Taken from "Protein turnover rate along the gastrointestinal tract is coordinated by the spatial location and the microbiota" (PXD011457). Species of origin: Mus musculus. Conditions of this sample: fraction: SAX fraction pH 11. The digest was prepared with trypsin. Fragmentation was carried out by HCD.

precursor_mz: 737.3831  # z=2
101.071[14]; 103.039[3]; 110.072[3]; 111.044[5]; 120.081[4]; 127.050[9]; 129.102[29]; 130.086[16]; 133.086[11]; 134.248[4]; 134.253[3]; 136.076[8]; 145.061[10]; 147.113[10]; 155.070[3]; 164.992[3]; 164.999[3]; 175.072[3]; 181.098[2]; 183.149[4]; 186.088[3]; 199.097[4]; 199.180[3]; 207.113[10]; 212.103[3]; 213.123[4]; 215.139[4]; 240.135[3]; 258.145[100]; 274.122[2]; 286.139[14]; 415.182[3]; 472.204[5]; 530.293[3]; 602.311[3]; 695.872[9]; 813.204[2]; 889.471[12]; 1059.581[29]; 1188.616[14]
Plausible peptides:
* (+57.02)-DLEGLSQRLEEK (confidence 35%)
* another sequence or form (confidence 65%)
Precursor neutral mass: 1472.752 Da
Peak identities: {"y1 +K": 147.113, "y7": 889.471, "y9 +GL": 1059.581, "y9 2+": 530.293, "y10 +E": 1188.616, "b2 +(+57.02)-DL": 286.139, "b3 +E": 415.182, "b4 +G": 472.204, "y1-H2O": 129.102, "y1-NH3": 130.086, "a1": 145.061, "a2": 258.145, "imm. Q": 101.071}